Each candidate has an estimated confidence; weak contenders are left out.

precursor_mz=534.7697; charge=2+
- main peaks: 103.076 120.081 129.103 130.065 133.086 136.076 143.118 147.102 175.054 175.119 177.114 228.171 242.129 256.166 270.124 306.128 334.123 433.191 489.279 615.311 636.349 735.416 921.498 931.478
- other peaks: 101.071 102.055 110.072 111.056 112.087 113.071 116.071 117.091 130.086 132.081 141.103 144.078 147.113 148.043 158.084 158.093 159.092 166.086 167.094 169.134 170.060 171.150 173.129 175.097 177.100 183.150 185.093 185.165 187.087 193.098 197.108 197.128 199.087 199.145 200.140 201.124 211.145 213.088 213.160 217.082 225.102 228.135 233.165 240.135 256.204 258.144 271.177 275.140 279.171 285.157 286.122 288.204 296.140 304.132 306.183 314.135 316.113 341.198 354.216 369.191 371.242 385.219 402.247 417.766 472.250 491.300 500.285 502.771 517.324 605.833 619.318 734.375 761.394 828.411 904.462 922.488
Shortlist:
1. M[Oxidation]WVFSNLR (confidence 99%)
Error: +2.4 ppm; Matched intensity: 36%; Backbone bonds with an ion: 7 of 7; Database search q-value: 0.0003; Protein: Lymphocyte antigen 6 complex locus protein G6c (LY6G6C, O95867); Species: Homo sapiens; Neutral mass: 1067.525 Da; Stretches of unproven order: none
Annotated peaks: 636.35 y5; 735.42 y6; 306.13 a2; 120.08 imm(F); 175.12 y1; 334.12 b2; 433.19 b3; 489.28 y4; 270.12 b2-CH4SO; 921.50 y7; 369.19 b3-CH4SO; 502.77 prec-CH4SO^2+; 158.09 y1-NH3; 288.20 y2; 159.09 imm(W); 402.25 y3; 316.11 b2-H2O; 112.09 imm(R-NH3); 904.46 y7-NH3; 271.18 y2-NH3; 385.22 y3-NH3; 619.32 y5-NH3; 472.25 y4-NH3

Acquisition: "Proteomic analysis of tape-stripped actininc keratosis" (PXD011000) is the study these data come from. Sample origin: Homo sapiens. Tape-stripped stratum corneum; RapiGest extraction with sonication and heating, TCEP reduction, iodoacetamide alkylation, trypsin digestion, Oasis HLB desalting; label-free LC-MS/MS on Q Exactive. Recorded for this sample: material: skin stratum corneum (tape strip); clinical group: actinic keratosis lesion. For digestion, trypsin was used. Precursors were fragmented using HCD; instrument: Q Exactive.